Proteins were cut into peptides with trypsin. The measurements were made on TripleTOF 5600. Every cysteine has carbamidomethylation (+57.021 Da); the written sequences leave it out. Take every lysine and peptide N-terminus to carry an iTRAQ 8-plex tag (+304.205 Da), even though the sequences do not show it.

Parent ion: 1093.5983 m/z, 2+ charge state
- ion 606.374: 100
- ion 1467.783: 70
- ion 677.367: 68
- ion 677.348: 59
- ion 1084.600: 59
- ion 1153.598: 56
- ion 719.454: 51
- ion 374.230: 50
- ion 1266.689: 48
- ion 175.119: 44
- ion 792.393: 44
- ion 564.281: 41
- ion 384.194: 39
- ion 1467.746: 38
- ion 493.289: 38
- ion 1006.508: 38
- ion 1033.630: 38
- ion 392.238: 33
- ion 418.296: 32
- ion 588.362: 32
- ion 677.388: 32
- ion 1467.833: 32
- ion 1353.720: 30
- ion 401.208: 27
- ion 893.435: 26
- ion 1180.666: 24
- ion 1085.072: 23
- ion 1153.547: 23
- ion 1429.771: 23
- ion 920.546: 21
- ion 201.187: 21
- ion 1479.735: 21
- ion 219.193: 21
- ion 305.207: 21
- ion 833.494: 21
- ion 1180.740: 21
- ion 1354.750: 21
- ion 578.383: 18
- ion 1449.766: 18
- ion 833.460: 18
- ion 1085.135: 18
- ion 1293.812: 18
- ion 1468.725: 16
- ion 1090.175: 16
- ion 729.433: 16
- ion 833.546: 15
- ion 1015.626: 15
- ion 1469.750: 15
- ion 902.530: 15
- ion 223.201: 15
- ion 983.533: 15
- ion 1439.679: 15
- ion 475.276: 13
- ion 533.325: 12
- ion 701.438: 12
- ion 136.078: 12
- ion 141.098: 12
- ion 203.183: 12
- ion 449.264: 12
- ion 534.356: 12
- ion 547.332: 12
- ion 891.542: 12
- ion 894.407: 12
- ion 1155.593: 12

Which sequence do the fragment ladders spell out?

The neutral mass is 2185.182 Da for the 2+ precursor at m/z 1093.5983.

The y series is read from the C-terminus and starts from water plus a proton (19.018):
y1 175.119: +156.101 = R
y3 401.208: +226.089 = a gap consistent with E + P
y4 564.281: +163.073 = Y
y5 677.367: +113.086 = L/I
y6 792.393: +115.026 = D
y7 893.435: +101.042 = T
y8 1006.508: +113.073 = L/I
y(n) 1467.746: +461.238 = a gap of unknown composition
What remains between the final y ion and the whole peptide (MH+)? 718.44 = a gap of unknown composition

b fragments, read from the N-terminus, starting with one proton (1.007):
b1 392.238: +391.231 = S with the terminal +304.21
b2 493.289: +101.051 = T
b3 606.374: +113.085 = L/I
b4 719.454: +113.080 = L/I
b5 833.494: +114.040 = N
b7 1033.630: +200.136 = a gap consistent with L/I + S, or T + V

Between the cleavages of b 1033.630 and y 1006.508, by the precursor mass: 147.06 = F

What the steps support is STLLN<gap 200.136>FLTDLY<gap 226.089>R; they leave the rest open. Each L may be isoleucine.

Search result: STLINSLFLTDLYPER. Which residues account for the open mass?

The gap of 200.136 is SL, calculated 200.116.
The gap of 226.089 is PE, calculated 226.095.
Calculated mass 2185.194 Da; observed 2185.182 Da.

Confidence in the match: almost certain
Ions assigned: imm. Y 136.078, y1 175.119, y3-NH3 384.194, b1 392.238, y3 401.208, b2-H2O 475.276, b2 493.289, y4 564.281, a3 578.383, b3-H2O 588.362, b3 606.374, y11^2+ 677.348, y5 677.367, b4-H2O 701.438, b4 719.454, y6 792.393, b5 833.494, y7 893.435, b6-H2O 902.530, b6 920.546, y8 1006.508, b7-H2O 1015.626, b7 1033.630, parent-H2O^2+ 1084.600, parent-NH3^2+ 1085.072, y9 1153.598, b8 1180.666, y10 1266.689, y11 1353.720, y12-H2O 1449.766, y12 1467.746